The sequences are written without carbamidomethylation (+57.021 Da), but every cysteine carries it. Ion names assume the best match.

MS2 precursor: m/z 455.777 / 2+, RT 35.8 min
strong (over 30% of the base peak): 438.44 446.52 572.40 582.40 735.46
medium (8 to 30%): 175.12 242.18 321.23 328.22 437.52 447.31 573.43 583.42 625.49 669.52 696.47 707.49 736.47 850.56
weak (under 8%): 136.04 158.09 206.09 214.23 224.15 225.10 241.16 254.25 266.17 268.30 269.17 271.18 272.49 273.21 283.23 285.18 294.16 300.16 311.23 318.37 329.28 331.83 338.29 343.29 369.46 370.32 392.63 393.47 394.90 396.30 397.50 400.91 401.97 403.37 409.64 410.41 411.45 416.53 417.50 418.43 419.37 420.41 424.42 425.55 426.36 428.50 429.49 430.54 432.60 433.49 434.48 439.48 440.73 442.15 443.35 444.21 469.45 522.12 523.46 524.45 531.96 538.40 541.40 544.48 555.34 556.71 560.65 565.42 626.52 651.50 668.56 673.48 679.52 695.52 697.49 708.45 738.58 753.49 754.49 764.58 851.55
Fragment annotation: y2 +K(+8.01)Q = 283.23 | y3 +S = 370.32 | y5 +LV = 582.40 | y6 +S = 669.52 | b2 +IQ = 242.18 | b5 +SLV = 541.40 | b7 +SK(+8.01) = 764.58 | b2-H2O = 224.15 | b3-H2O = 311.23 | a2 = 214.23 | prec-H2O++ = 446.52 | y5 M+1 = 583.42
Suggested sequence: IQSLVSK(+8.01)Q (0.99)
Modifications: a heavy SILAC label on K7
Elemental formula: C33[13C]6H71N9[15N]2O13
Monoisotopic mass: 909.5375 Da
Bond coverage: 5 of 7
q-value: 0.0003
Taxon: Staphylococcus aureus
Measured neutral mass: 909.539 Da

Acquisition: The sample under study is from Staphylococcus aureus subsp. aureus str. Newman. Peptides were generated by digestion with trypsin. The spectra were recorded with CID fragmentation. Fragment tolerance: 0.5 m/z.